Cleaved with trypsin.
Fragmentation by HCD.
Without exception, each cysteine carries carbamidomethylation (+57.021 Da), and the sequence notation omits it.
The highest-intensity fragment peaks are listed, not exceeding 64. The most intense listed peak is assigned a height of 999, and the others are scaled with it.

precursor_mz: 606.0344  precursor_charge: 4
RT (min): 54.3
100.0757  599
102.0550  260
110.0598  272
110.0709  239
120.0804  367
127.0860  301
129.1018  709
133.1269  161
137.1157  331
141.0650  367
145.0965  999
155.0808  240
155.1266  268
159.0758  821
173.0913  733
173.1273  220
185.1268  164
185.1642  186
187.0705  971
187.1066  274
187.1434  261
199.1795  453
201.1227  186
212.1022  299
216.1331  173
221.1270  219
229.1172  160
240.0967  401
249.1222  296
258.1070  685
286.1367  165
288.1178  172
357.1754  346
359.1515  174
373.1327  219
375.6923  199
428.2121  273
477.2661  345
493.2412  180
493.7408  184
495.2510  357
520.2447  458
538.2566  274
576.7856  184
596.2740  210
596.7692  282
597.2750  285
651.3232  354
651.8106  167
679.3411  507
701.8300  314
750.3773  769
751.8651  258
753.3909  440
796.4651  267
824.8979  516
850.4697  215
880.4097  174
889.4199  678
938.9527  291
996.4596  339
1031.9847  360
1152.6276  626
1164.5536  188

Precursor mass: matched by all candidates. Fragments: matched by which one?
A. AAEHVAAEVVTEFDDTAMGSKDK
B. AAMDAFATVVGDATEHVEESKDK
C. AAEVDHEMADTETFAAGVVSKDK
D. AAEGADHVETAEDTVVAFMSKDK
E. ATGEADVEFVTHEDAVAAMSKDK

E
Count of matched b and y ions: 1 for A, 1 for B, 1 for C, 1 for D and 13 for E.

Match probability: 99%
Fragment ions: [(102.0550, "E immonium"), (110.0709, "H immonium"), (120.0804, "F immonium"), (129.1018, "y1-18"), (145.0965, "a2"), (155.0808, "b2-18"), (173.0913, "b2"), (187.1066, "y3-17^2"), (212.1022, "b3-18"), (240.0967, "int GEA-18"), (258.1070, "int GEA"), (286.1367, "int ADV"), (288.1178, "int TGE"), (357.1754, "int DAVA"), (359.1515, "b4"), (373.1327, "int GEAD"), (375.6923, "y7^2"), (477.2661, "y4"), (679.3411, "y6"), (701.8300, "y13^2"), (750.3773, "y7"), (824.8979, "y15^2"), (880.4097, "y16-18^2"), (889.4199, "y16^2"), (938.9527, "y17^2"), (996.4596, "y18^2"), (1031.9847, "y19^2"), (1164.5536, "y11")]